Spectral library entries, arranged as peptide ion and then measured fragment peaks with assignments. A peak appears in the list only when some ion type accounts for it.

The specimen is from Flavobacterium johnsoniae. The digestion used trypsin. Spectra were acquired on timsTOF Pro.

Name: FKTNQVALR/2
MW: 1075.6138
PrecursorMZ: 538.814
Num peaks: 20
276.170 2 b2
284.196 3 int. VAL
359.213 5 b3-18
359.241 3 y3
377.213 2 b3
458.304 3 y4
465.279 12 y8(2+)
465.782 14 y8(2+) 13C
529.809 10 p-18(2+)
586.367 11 y5
602.287 4 b5-17
683.386 2 y6-17
700.415 12 y6
701.360 2 b6-17
784.437 3 y7-17
789.412 3 b7
801.457 100 y7
912.523 2 y8-17
929.544 8 y8
1076.623 60 p
Conf.: 99%

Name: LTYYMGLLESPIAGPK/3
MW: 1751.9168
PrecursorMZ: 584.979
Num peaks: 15
327.135 6 int. YY
335.201 13 y7(2+)
372.225 15 y4
485.306 8 y5
582.361 33 y6
669.393 100 y7
672.307 8 b5
729.324 28 b6
780.419 14 y8-18
798.435 88 y8
814.416 13 a7
824.399 7 b7-18
842.412 7 b7
843.408 8 b7 13C
911.516 23 y9
Conf.: 99%

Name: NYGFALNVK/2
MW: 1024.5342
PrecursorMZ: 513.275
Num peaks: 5
250.119 7 a2
360.223 10 y3
544.345 30 y5
691.419 28 y6
748.435 100 y7
Conf.: 99%

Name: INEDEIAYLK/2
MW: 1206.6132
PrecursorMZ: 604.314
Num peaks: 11
359.121 41 int. NED
488.161 41 int. NEDE
494.300 66 y4
538.768 21 y9-18(2+)
584.230 30 b5-17
736.422 52 y6
851.452 71 y7
931.419 17 b8-17
980.494 46 y8
1077.501 27 y9-17
1094.541 100 y9
Conf.: 99%

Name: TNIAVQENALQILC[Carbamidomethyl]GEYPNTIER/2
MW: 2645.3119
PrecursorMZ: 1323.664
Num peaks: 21
400.220 9 b4
417.248 6 y3
482.258 6 b5-17
499.286 17 b5
518.292 8 y4
627.353 4 b6
712.361 3 y6-17
729.387 100 y6
756.395 6 b7
892.456 40 y7
941.456 5 b9
1054.552 28 b10
1078.517 15 y9
1182.617 9 b11
1238.539 21 y10
1295.693 25 b12
1351.619 9 y11
1408.766 6 b13
1464.729 6 y12
2247.105 8 y19
2318.155 15 y20
Conf.: 99%